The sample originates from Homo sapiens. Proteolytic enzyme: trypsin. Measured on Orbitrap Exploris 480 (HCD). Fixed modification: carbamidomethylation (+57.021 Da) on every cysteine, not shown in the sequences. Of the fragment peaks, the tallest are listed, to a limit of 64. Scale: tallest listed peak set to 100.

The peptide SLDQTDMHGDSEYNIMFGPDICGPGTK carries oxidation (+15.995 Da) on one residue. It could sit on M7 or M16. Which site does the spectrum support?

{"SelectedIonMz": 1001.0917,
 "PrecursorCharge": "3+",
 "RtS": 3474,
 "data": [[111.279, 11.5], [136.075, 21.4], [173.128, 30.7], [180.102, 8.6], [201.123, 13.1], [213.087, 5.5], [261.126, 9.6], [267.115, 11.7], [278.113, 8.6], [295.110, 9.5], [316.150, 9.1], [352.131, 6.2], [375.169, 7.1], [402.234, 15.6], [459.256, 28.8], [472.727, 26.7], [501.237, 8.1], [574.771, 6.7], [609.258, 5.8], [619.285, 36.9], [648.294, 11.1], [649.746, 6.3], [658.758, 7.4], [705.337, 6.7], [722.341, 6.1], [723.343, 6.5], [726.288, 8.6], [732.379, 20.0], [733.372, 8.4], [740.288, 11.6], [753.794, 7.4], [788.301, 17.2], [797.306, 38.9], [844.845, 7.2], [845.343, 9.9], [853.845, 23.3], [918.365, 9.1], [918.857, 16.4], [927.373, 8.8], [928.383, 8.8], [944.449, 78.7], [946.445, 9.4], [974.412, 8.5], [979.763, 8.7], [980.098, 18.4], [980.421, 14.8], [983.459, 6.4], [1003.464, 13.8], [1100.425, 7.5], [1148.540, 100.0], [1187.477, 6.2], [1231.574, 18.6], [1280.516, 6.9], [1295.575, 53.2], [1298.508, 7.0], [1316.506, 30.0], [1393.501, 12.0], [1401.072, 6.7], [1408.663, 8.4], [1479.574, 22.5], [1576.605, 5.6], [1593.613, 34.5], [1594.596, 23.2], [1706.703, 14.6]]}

A fit to b14^2 at 797.306, y12 at 1295.575 and b14 at 1593.613 is obtained with M16 and not with M7. The peptide is SLDQTDMHGDSEYNIM[Oxidation]FGPDICGPGTK; the site is M16.

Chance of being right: 99%
Labelled peaks: y4 402.23, y5 +G 459.26, y6 +C 619.29, y7 +I 732.38, y9 +PD 944.45, y9^2 472.73, y10^2 +G 501.24, y11 +F 1148.54, y11^2 574.77, y12 +M[Oxidation] 1295.58, y12^2 648.29, y13 +I 1408.66, y25^2 1401.07, b2 +SL 201.12, b3 +D 316.15, b8 928.38, b10 +GD 1100.43, b11 +S 1187.48, b12 +E 1316.51, b12^2 658.76, b13 +Y 1479.57, b13^2 740.29, b14 +N 1593.61, b14^2 797.31, b15 +I 1706.70, b15^2 853.85, b16^2 +M[Oxidation] 927.37, y10-H2O 983.46, y12-CH4SO 1231.57, b12-H2O 1298.51, b12-H2O^2 649.75, b14-NH3 1576.61, b14-H2O^2 788.30, b15-H2O^2 844.85, b15-NH3^2 845.34, b16-H2O^2 918.37, b16-NH3^2 918.86, a2 173.13, precursor-CH4SO^3 979.76, int(PD) 213.09, int(IM[Oxidation]) 261.13, int(M[Oxidation]F-CO) 267.12, int(YN) 278.11, int(M[Oxidation]F) 295.11, int(M[Oxidation]FG) 352.13, int(NIM[Oxidation]) 375.17, Y immonium 136.08, precursor-CH4SO^3 13C 980.10